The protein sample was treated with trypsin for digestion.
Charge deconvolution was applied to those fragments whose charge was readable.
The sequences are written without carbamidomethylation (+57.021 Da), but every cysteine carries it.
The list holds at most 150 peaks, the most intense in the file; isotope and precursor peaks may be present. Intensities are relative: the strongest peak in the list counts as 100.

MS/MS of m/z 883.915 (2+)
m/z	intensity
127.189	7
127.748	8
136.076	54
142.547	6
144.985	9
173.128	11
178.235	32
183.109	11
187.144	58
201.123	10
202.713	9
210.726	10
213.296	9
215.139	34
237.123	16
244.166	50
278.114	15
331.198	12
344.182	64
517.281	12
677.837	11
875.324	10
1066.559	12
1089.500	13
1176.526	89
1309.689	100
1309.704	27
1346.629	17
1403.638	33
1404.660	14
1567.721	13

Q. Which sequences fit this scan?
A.
1. VTYGGLSDDLNDWSPK, probability 0.99

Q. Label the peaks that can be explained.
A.
244.166 y2
331.198 y3
517.281 y4
1089.500 y9
1176.526 y10
1346.629 y12
1403.638 y13
201.123 b2
183.109 b2-H2O
173.128 a2
278.114 internal YGG
136.076 immonium Y

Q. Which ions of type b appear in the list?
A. b2.

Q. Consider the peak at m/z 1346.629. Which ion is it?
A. m/z 1346.629, ion y12, the last 12 residues (GLSDDLNDWSPK), charge 1+.

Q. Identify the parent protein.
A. Remodeling and spacing factor 1-like (LOC113497447, A0A7E5VXF6, Trichoplusia ni), residues 1328 to 1343.

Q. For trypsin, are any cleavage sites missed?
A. None were missed.